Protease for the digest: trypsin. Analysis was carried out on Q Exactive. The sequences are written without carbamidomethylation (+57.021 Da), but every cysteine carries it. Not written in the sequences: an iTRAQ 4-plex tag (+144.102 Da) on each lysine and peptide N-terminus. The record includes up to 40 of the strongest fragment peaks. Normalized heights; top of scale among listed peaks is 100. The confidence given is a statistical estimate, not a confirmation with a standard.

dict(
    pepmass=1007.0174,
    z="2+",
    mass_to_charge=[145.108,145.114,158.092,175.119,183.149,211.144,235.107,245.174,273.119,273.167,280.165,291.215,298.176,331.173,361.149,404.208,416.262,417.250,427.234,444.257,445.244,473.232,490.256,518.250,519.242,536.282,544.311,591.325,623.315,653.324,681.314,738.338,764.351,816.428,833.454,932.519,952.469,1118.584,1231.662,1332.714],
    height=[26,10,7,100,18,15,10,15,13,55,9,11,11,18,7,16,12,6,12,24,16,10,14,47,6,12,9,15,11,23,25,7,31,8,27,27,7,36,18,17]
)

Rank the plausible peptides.
  QMNYTIGEVPISFVDR: 99%

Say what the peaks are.
175.119 y1, 536.282 y4, 623.315 y5, 833.454 y7, 932.519 y8, 1118.584 y10, 1231.662 y11, 1332.714 y12, 273.167 b1, 404.208 b2, 518.250 b3, 681.314 b4, 952.469 b7, 158.092 y1-NH3, 273.119 y2-NH3, 816.428 y7-NH3, 764.351 b5-H2O, 245.174 a1, 490.256 a3, 653.324 a4, 183.149 int(PI-CO), 211.144 int(PI), 235.107 int(SF), 280.165 int(PIS-H2O), 298.176 int(PIS), 445.244 int(PISF), 544.311 int(PISFV), 145.108 intact tag

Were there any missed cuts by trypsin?
Missed cleavages: none.

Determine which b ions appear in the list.
b1, b2, b3, b4 and b7.